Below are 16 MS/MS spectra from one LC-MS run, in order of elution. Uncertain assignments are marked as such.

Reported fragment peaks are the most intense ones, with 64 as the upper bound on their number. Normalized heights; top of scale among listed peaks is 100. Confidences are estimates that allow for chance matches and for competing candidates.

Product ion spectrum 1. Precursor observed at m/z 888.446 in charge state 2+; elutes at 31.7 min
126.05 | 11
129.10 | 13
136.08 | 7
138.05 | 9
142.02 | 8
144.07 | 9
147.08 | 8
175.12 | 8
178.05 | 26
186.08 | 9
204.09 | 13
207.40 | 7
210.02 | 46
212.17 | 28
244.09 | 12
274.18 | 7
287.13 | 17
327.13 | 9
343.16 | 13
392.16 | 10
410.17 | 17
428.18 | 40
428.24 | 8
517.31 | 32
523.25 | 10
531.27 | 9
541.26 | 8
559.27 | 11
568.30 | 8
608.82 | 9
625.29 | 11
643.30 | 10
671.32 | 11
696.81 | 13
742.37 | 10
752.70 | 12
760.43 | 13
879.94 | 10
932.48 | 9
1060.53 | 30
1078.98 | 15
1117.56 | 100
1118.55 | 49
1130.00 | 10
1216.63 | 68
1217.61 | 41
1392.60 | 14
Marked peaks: 175.12 [y1 +R], 517.31 [y5], 760.43 [y7 +KD], 932.48 [y9 +GD], 1060.53 [y11 +GA], 1117.56 [y12 +G], 1216.63 [y13 +V], 608.82 [y13^2+], 244.09 [b2 +EN], 559.27 [b5 +TTI], 327.13 [b3-18], 428.18 [b4-18], 541.26 [b5-18], 531.27 [a5]
Call: ENTTIVGGAGDKDAIASR as its M+1 isotope
Certainty: good, 90%
Other possibilities: none found
Modified residues: none
Elemental formula: C72H123N23O29
Matched intensity: 42%

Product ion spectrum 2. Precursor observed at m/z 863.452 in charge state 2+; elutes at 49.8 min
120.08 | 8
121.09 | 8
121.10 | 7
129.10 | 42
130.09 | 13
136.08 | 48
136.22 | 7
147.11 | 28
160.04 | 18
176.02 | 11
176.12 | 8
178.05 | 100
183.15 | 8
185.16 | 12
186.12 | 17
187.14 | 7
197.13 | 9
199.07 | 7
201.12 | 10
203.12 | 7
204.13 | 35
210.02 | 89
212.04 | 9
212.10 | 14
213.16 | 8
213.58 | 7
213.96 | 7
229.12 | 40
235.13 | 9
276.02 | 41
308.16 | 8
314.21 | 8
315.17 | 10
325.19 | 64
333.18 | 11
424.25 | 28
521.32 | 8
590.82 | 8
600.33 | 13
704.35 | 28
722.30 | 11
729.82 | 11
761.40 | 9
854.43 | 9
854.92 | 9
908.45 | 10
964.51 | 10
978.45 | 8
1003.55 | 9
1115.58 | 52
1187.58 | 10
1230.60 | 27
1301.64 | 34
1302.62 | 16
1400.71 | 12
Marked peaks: 147.11 [y1 +K], 204.13 [y2 +G], 333.18 [y3 +E], 704.35 [y7], 964.51 [y9 +FL], 1230.60 [y11 +HE], 1301.64 [y12 +A], 1400.71 [y13 +V], 212.10 [b2 +NP], 325.19 [b3 +I], 424.25 [b4 +V], 761.40 [b7 +AHE], 908.45 [b8 +F], 129.10 [y1-18], 130.09 [y1-17], 186.12 [y2-18], 315.17 [y3-18], 308.16 [b3-17], 1003.55 [b9-18], 854.43 [precursor-17^2+], 120.08 [imm. F]
Call: NPIVAHEFLGTNVEGK as its M+1 isotope
Certainty: firm, 99%
Other possibilities: none found
Modified residues: none
Elemental formula: C77H121N21O24
Matched intensity: 40%

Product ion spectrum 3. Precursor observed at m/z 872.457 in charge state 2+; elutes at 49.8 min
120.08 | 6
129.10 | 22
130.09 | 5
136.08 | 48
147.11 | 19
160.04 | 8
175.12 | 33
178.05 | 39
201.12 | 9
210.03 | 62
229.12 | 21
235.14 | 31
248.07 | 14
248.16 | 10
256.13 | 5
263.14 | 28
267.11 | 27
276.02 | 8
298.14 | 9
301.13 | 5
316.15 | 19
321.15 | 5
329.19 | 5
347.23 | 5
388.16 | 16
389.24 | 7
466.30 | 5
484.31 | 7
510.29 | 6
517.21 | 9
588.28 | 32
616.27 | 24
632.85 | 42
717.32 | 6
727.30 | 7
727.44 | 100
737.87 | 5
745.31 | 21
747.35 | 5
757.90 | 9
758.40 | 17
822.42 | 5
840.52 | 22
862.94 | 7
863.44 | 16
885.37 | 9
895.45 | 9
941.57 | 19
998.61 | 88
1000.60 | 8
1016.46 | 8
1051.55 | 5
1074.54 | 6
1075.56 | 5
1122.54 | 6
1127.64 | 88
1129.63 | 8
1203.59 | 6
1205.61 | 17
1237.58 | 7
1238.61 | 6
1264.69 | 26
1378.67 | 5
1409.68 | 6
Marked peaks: 175.12 [y1 +R], 389.24 [y3 +TL], 727.44 [y6 +PLQ], 840.52 [y7 +I], 941.57 [y8 +T], 998.61 [y9 +G], 1127.64 [y10 +E], 1264.69 [y11 +H], 632.85 [y11^2+], 757.90 [y13^2+ +SY], 822.42 [y14^2+ +E], 229.12 [b2 +VE], 316.15 [b3 +S], 616.27 [b5 +YH], 745.31 [b6 +E], 1016.46 [b9 +GTI], 298.14 [b3-18], 727.30 [b6-18], 885.37 [b8-18], 201.12 [a2], 862.94 [precursor-18^2+], 863.44 [precursor-17^2+], 267.11 [internal HE], 301.13 [internal YH], 388.16 [internal SYH], 136.08 [imm. Y], 758.40 [y13^2+ isotope]
Call: VESYHEGTIPLQTLR as its M+1 isotope
Certainty: firm, 99%
Other possibilities: none found
Modified residues: none
Elemental formula: C77H123N21O25
Matched intensity: 61%

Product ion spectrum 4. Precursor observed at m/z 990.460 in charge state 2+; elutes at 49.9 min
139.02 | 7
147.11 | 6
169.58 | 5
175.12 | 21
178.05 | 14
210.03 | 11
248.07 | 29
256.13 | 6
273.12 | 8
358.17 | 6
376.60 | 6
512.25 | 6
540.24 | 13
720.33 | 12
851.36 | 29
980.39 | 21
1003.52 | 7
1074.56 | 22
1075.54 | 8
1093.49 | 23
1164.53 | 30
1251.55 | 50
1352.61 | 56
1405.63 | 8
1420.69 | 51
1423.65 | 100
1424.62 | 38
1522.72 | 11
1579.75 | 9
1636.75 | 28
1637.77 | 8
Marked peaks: -
Call: unassigned

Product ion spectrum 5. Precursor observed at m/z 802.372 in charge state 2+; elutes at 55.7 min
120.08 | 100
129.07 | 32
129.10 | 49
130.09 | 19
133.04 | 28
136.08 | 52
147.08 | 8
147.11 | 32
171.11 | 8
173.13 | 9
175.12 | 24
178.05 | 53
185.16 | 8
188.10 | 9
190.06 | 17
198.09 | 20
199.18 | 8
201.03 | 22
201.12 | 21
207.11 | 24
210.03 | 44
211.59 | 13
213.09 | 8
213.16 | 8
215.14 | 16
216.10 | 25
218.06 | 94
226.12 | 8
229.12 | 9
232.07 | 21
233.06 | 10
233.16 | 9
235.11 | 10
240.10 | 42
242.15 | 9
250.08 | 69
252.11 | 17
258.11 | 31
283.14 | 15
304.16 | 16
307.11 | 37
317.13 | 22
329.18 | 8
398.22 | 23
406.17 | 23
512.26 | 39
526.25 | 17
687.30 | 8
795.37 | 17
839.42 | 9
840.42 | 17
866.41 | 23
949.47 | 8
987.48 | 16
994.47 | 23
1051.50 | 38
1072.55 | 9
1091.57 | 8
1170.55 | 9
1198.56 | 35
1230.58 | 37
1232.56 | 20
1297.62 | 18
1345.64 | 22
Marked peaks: 250.08 [y2 +C[+57.0215]A], 307.11 [y3 +G], 406.17 [y4 +V], 398.22 [b3 +FLH], 512.26 [b4 +N], 795.37 [b7 +PDA], 866.41 [b8 +A], 994.47 [b9 +Q], 1051.50 [b10 +G], 526.25 [b10^2+], 1198.56 [b11 +F], 1297.62 [b12 +V], 232.07 [y2-18], 233.16 [a2], 258.11 [internal DAA], 304.16 [internal GFV], 317.13 [internal VGC[+57.0215]], 120.08 [imm. F], 133.04 [imm. C(cam)]
Call: FLHNPDAAQGFVGC[+57.0215]A
Certainty: firm, 99%
Other possibilities: none found
Modified residues: carbamidomethylation on C14
Elemental formula: C71H102N20O21S
Matched intensity: 39%
Peptide ends: one end was not made by the enzyme

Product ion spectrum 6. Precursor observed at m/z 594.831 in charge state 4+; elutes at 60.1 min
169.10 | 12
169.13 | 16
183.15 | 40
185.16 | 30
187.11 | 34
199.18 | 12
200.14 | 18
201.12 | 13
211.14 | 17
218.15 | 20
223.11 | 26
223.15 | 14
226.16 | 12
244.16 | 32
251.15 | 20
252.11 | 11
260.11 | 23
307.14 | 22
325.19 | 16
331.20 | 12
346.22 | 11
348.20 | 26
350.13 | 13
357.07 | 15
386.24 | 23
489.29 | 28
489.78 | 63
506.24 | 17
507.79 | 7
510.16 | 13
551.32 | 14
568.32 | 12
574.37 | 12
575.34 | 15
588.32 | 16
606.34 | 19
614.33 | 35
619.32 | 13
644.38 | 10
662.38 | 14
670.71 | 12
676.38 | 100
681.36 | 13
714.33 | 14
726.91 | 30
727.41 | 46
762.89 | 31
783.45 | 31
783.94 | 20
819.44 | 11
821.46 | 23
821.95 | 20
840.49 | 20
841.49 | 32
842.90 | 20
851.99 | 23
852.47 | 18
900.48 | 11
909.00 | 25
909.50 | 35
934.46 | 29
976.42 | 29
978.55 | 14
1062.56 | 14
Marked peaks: 218.15 [y2 +AK], 386.24 [y4 +PA], 726.91 [y14^2+], 783.45 [y15^2+ +I], 568.32 [y16^3+ +H], 909.00 [y17^2+ +N], 606.34 [y17^3+], 676.38 [y19^3+ +PI], 187.11 [b2 +VS], 200.14 [y2-18], 201.12 [y2-17], 169.10 [b2-18], 681.36 [b12-18^2+], 325.19 [internal PIN], 727.41 [y14^2+ isotope], 909.50 [y17^2+ isotope]
Call: VSYPINHIENIVRPISSAPAAK
Certainty: good, 85%
Other possibilities: other, speculative, 15%
Modified residues: none
Elemental formula: C107H174N30O31
Matched intensity: 32%

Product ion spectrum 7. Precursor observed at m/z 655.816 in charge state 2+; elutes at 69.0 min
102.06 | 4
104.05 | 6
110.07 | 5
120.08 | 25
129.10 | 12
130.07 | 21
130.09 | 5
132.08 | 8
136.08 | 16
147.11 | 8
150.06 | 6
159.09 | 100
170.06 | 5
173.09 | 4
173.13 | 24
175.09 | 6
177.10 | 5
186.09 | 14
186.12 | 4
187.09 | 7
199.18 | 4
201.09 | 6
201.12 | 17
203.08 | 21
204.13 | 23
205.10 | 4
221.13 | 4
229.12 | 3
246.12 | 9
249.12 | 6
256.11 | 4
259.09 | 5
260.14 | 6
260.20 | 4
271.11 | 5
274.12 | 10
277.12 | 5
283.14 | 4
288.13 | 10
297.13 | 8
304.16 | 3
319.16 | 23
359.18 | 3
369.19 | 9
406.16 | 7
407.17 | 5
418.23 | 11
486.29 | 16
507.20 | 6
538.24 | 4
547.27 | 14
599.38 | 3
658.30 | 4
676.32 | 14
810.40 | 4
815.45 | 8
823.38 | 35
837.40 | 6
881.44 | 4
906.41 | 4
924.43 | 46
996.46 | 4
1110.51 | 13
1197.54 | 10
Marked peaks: 147.11 [y1 +K], 204.13 [y2 +G], 319.16 [y3 +D], 418.23 [y4 +V], 547.27 [y5 +E], 676.32 [y6 +E], 823.38 [y7 +F], 924.43 [y8 +T], 1110.51 [y9 +W], 1197.54 [y10 +S], 201.12 [b2 +LS], 129.10 [y1-18], 130.09 [y1-17], 186.12 [y2-18], 658.30 [y6-18], 906.41 [y8-18], 369.19 [b3-18], 173.13 [a2], 221.13 [internal TF-28], 229.12 [internal EV], 246.12 [internal SW-28], 249.12 [internal TF], 256.11 [internal SW-18], 260.14 [internal WT-28], 274.12 [internal SW], 277.12 [internal FE], 288.13 [internal WT], 406.16 [internal FEE], 102.06 [imm. E], 120.08 [imm. F], 159.09 [imm. W]
Call: LSWTFEEVDGK
Certainty: good, 90%
Other possibilities: none found
Modified residues: none
Elemental formula: C60H87N13O20
Matched intensity: 67%

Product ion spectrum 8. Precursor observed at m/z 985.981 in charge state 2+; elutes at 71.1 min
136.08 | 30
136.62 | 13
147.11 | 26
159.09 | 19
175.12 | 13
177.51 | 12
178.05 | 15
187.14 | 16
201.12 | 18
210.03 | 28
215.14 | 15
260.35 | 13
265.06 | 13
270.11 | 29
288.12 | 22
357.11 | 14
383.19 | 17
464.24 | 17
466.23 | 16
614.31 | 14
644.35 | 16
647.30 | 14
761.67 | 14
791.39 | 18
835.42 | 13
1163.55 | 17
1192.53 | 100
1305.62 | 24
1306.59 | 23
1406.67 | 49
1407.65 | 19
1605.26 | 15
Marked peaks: 147.11 [y1 +K], 464.24 [y3 +WM], 791.39 [y6 +QQA], 1192.53 [y10], 1305.62 [y11 +I], 1406.67 [y12 +T], 288.12 [b3 +GET], 835.42 [b8], 270.11 [b3-18], 383.19 [b4-18], 647.30 [b6-18], 187.14 [internal TL-28], 215.14 [internal TL], 136.08 [imm. Y], 159.09 [imm. W]
Call: GETLYTIGTDQQQAWMK as its M+1 isotope
Certainty: good, 90%
Other possibilities: none found
Modified residues: none
Elemental formula: C86H132N22O29S
Matched intensity: 60%

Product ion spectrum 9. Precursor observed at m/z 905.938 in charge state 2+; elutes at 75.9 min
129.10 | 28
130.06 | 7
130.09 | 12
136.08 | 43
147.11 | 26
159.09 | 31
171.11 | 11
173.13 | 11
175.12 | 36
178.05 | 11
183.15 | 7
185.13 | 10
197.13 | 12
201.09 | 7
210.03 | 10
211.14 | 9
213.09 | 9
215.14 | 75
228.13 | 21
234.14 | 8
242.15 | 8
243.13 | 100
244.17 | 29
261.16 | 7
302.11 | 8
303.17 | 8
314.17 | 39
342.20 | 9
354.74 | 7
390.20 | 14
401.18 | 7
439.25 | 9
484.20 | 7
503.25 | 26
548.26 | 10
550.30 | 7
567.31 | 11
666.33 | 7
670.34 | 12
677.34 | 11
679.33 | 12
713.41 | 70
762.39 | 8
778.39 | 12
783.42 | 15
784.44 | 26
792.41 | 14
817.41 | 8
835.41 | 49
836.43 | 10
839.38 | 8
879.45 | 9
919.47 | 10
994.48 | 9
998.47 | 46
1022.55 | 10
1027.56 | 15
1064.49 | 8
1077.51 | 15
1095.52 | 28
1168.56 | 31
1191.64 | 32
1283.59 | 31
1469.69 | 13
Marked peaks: 147.11 [y1 +K], 234.14 [y2 +S], 677.34 [y6], 778.39 [y7 +T], 835.41 [y8 +G], 998.47 [y9 +Y], 1168.56 [y11 +GL], 1283.59 [y12 +D], 1469.69 [y13 +W], 243.13 [b2 +EI], 342.20 [b3 +V], 129.10 [y1-18], 130.09 [y1-17], 817.41 [y8-18], 215.14 [a2], 171.11 [internal GL], 302.11 [internal WD], 401.18 [internal VWD], 136.08 [imm. Y], 159.09 [imm. W]
Call: EIVWDGLYGTNESLSK
Certainty: good, 90%
Other possibilities: none found
Modified residues: none
Elemental formula: C81H123N19O28
Matched intensity: 46%

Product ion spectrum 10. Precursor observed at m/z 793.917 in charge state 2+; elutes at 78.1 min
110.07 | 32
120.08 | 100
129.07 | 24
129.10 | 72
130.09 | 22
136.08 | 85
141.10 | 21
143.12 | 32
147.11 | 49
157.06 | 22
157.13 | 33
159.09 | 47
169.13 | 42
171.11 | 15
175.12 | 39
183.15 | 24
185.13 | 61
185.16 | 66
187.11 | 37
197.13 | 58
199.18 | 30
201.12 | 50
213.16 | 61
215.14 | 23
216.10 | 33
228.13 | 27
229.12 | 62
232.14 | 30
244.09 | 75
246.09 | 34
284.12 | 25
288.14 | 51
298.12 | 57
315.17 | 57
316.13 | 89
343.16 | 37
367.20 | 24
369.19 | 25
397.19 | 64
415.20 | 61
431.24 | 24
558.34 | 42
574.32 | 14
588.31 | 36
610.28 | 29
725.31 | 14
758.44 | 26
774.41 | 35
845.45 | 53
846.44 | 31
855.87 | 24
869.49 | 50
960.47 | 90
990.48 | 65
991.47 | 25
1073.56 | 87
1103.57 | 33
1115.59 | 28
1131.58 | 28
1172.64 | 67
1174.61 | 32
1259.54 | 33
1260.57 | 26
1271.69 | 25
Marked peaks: -
Call: none found

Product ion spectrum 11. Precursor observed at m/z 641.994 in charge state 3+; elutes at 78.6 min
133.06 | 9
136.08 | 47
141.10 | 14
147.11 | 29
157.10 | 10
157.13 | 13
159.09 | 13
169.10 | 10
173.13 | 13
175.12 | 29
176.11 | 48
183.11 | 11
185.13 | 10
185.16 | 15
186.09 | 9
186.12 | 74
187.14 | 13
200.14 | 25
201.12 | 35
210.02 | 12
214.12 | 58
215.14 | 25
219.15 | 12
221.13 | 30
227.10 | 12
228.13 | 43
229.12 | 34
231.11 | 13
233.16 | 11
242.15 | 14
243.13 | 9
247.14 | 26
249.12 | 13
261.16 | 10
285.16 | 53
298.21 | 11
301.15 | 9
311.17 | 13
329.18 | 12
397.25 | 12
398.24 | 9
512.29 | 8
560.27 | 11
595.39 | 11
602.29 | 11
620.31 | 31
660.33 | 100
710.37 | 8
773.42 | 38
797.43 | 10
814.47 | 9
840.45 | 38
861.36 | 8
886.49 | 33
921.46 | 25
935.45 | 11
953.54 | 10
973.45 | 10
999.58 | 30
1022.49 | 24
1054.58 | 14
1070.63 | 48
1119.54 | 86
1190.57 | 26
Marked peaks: 147.11 [y1 +K], 397.25 [y3 +HL], 935.45 [y7], 1022.49 [y8 +S], 1119.54 [y9 +P], 560.27 [y9^2+], 1190.57 [y10 +A], 249.12 [b2 +FT], 620.31 [b6], 231.11 [b2-18], 602.29 [b6-18], 221.13 [a2], 301.15 [internal SVN], 398.24 [internal VNLA]
Call: FTASVNLAPSFFEDHLK as its M+1 isotope
Certainty: firm, 98%
Other possibilities: none found
Modified residues: none
Elemental formula: C90H131N21O26
Matched intensity: 21%

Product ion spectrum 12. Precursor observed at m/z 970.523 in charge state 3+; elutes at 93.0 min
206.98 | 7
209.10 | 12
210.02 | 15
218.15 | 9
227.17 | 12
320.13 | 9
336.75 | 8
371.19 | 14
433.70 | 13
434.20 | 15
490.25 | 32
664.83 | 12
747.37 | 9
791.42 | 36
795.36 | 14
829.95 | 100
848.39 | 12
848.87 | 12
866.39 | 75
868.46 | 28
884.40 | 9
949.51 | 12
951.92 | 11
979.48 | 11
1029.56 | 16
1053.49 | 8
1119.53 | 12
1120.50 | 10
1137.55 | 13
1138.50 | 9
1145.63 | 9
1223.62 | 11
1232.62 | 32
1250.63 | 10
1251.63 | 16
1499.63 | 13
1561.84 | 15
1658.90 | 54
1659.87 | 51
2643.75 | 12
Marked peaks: 218.15 [y2 +AK], 791.42 [y7], 1561.84 [y13], 1658.90 [y14 +P], 829.95 [y14^2+], 209.10 [b2 +HA], 795.36 [b8], 866.39 [b9 +A], 433.70 [b9^2+], 979.48 [b10 +I], 490.25 [b10^2+], 1137.55 [b12 +AS], 1250.63 [b13 +I], 320.13 [b3-18], 848.39 [b9-18], 1119.53 [b12-18], 1232.62 [b13-18], 371.19 [internal VGVD], 434.20 [b9^2+ isotope], 1251.63 [b13 isotope]
Call: HAESVGVDAIASIPPIYFHLPEYAIAK as its M+1 isotope
Certainty: good, 90%
Other possibilities: none found
Modified residues: none
Elemental formula: C137H206N32O38
Matched intensity: 65%

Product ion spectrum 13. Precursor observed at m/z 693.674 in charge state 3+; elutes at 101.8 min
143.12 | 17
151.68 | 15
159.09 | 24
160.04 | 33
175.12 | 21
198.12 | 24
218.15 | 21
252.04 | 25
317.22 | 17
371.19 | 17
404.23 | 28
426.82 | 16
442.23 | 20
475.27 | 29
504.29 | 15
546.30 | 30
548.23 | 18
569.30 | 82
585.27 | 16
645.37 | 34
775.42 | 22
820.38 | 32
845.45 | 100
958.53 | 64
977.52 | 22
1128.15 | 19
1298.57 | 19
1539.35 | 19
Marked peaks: 218.15 [y2 +AK], 404.23 [y3 +W], 475.27 [y4 +A], 546.30 [y5 +A], 645.37 [y6 +V], 845.45 [y8 +AE], 958.53 [y9 +I], 371.19 [internal AEVA], 159.09 [imm. W]
Call: DKDAVSAC[+57.0215]C[+57.0215]LIAEVAAWAK as its M+1 isotope
Certainty: good, 90%
Other possibilities: none found
Modified residues: carbamidomethylation on C8 and carbamidomethylation on C9
Elemental formula: C89H144N24O29S2
Matched intensity: 43%

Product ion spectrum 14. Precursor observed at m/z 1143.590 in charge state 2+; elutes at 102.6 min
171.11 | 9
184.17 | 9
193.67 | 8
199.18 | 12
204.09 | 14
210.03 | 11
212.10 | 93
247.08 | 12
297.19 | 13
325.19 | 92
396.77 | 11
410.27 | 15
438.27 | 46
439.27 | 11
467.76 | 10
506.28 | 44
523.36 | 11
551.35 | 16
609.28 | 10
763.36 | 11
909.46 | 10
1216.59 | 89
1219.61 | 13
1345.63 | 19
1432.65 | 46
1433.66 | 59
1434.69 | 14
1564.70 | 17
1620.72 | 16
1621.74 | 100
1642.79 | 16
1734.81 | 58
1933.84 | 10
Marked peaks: 506.28 [y4], 1216.59 [y11], 1345.63 [y12 +E], 1432.65 [y13 +S], 1620.72 [y15 +GM], 438.27 [b4], 551.35 [b5 +I], 199.18 [a2], 410.27 [a4], 523.36 [a5], 325.19 [internal LPN], 1433.66 [y13 isotope]
Call: ILPNILGMSEPLENAADMVTR as its M+2 isotope
Certainty: good, 90%
Other possibilities: none found
Modified residues: none
Elemental formula: C98H166N26O32S2
Matched intensity: 50%

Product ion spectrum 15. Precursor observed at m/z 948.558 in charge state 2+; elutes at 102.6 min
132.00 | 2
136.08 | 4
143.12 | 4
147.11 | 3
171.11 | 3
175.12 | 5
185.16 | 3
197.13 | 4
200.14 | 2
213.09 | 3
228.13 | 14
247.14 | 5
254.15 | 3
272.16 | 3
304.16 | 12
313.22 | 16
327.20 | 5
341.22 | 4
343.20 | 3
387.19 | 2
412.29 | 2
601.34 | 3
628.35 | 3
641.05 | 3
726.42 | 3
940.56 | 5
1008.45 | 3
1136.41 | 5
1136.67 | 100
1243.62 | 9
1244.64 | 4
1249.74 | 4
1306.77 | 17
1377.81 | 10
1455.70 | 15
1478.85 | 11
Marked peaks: 175.12 [y1 +R], 726.42 [y7], 940.56 [y9 +TL], 1136.67 [y11 +PV], 1306.77 [y13 +GL], 1377.81 [y14 +A], 1478.85 [y15 +T], 247.14 [b2 +VF], 304.16 [b3 +G], 628.35 [b7-18], 143.12 [internal GL-28], 171.11 [internal GL], 197.13 [internal PV], 254.15 [internal VGP], 272.16 [internal GLT], 327.20 [internal GLVG]
Call: VFGLTAGLPVTLQGLVGPR as its M+1 isotope
Certainty: firm, 99%
Other possibilities: none found
Modified residues: none
Elemental formula: C88H147N23O23
Matched intensity: 65%

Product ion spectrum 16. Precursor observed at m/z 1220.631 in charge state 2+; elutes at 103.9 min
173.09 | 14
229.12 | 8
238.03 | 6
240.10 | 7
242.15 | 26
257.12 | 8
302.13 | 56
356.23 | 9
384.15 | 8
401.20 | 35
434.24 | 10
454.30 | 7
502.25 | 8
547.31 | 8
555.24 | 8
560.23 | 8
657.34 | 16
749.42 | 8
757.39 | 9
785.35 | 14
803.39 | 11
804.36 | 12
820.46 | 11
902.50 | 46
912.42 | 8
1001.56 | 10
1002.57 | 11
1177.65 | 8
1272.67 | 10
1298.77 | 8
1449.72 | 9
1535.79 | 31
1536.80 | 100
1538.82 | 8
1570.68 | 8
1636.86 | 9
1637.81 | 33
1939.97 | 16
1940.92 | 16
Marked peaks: 434.24 [y3 +TWK], 749.42 [y6 +TTL], 820.46 [y7 +A], 1636.86 [y15], 173.09 [b2 +TA], 302.13 [b3 +E], 401.20 [b4 +V], 902.50 [y8-17], 785.35 [b8-17]
Call: TAEVVGNMTPDFLGSVATTLTWK as its M+2 isotope
Certainty: fair, 65%
Other possibilities: TAEVVGN[+0.9840]MTPDFLGSVATTLTWK as its M+1 isotope, speculative, 25%

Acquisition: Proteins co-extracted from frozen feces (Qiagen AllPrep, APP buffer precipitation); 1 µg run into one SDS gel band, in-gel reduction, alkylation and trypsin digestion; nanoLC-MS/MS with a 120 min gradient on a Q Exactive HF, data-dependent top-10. Sample conditions: organism: human gut metagenome; material: feces; clinical group: healthy; extract: protein fraction from sequential DNA/RNA/protein extraction, in-gel tryptic digest. The digest was prepared with trypsin. For these measurements the instrument was Q Exactive HF.